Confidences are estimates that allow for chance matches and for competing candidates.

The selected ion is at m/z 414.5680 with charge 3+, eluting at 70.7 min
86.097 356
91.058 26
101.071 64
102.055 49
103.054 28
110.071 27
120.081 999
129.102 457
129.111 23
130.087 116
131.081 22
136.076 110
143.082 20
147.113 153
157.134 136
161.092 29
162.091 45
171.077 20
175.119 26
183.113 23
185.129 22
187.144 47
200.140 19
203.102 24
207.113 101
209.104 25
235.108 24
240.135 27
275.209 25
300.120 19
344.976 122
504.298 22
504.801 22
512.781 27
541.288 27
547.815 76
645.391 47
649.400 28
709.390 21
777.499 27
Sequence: FSTEKFNLKK
Estimated probability: 99%
Molecular formula: C58H92N14O16 | Error: +0.5 ppm | Share of listed intensity explained: 71% | Taxon: Caenorhabditis elegans | Precursor neutral mass: 1240.682 Da | Stretches of unproven order: T3-E4, F6-L8
Peak labels: 147.113 y(1), 275.209 y(2), 649.400 y(5), 777.499 y(6), 504.298 y(8)++, 547.815 y(9)++, 235.108 b(2), 129.102 y(1)-H2O, 130.087 y(1)-NH3, 207.113 a(2), 86.097 imm. L/I, 102.055 imm. E, 120.081 imm. F, 504.801 y(8)++ isotope

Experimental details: Sample source (organism): Caenorhabditis elegans. Sample details: material: whole animals, neuronal proteins labelled by TurboID; genotype: pan-neuronal pkc-1(A160E) gain of function; pan-neuronal TurboID; time: young adult; extract: streptavidin-enriched proteins, total peptides. The enzyme used for digestion was trypsin. Instrument used: Q Exactive HF. Fragmentation used: HCD.